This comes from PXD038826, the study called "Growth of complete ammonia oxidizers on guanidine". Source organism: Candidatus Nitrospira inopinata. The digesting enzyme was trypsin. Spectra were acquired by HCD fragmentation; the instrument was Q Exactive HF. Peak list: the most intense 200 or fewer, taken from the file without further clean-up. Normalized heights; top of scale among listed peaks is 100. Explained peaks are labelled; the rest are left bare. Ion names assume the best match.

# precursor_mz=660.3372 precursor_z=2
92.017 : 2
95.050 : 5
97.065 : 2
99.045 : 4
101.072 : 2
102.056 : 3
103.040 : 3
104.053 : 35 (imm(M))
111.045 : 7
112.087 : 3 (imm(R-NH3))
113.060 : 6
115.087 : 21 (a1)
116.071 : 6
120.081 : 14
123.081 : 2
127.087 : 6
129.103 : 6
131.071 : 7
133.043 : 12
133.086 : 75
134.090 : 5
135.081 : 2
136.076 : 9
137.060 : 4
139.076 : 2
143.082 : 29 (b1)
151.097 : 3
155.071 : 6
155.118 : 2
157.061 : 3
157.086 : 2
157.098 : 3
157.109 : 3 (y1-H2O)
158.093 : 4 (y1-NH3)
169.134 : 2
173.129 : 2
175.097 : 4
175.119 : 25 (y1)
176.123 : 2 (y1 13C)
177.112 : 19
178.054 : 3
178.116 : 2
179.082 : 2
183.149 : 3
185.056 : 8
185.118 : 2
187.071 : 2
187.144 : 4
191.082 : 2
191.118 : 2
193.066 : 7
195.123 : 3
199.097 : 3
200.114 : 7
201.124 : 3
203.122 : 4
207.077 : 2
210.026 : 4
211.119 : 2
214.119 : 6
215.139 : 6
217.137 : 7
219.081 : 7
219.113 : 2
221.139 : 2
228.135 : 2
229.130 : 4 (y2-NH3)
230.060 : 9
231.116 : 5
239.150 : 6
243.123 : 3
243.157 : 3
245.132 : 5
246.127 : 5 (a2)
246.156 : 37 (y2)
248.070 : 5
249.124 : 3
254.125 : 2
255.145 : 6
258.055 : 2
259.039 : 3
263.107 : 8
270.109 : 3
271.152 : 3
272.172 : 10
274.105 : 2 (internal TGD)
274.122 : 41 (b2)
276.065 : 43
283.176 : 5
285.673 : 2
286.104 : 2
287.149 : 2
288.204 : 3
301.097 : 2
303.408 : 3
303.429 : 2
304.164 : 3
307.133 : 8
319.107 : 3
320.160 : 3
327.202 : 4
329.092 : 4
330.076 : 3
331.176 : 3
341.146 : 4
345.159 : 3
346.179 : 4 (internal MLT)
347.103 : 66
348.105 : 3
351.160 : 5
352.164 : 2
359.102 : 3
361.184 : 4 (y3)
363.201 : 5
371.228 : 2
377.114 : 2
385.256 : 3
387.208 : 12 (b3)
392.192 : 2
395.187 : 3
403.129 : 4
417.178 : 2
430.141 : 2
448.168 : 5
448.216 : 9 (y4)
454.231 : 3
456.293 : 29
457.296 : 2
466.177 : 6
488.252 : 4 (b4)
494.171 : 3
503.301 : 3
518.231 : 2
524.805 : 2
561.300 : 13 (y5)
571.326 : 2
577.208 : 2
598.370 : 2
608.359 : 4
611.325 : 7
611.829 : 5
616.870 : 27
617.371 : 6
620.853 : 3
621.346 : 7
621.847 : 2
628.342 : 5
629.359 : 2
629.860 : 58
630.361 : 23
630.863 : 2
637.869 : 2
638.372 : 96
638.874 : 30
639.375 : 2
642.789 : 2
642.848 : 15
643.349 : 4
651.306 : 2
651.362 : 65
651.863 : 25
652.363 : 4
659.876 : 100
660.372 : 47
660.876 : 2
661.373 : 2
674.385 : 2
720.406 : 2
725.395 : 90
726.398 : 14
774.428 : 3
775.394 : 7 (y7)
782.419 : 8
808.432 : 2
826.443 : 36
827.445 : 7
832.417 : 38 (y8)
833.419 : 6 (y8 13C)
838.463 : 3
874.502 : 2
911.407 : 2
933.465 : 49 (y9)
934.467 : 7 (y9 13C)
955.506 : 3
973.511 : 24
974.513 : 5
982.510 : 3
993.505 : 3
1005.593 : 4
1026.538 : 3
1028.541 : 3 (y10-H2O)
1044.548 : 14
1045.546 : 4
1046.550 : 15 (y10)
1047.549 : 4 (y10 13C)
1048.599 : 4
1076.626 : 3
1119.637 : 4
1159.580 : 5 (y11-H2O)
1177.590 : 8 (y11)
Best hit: [+43.0058]-VMLTGDVLSDAR
Est. probability: 90%
Alternative assignments: -
PTMs: carbamylation on the N-terminus | Elemental formula: C54H94N16O20S | Calculated monoisotopic mass: 1318.6551 Da | Mass error: +3.6 ppm | Backbone bonds with an ion: 10 of 11 | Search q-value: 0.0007 | From protein: Protein translocase subunit SecD (secD, A0A0S4KY56) | Organism: Candidatus Nitrospira | Measured neutral mass: 1318.660 Da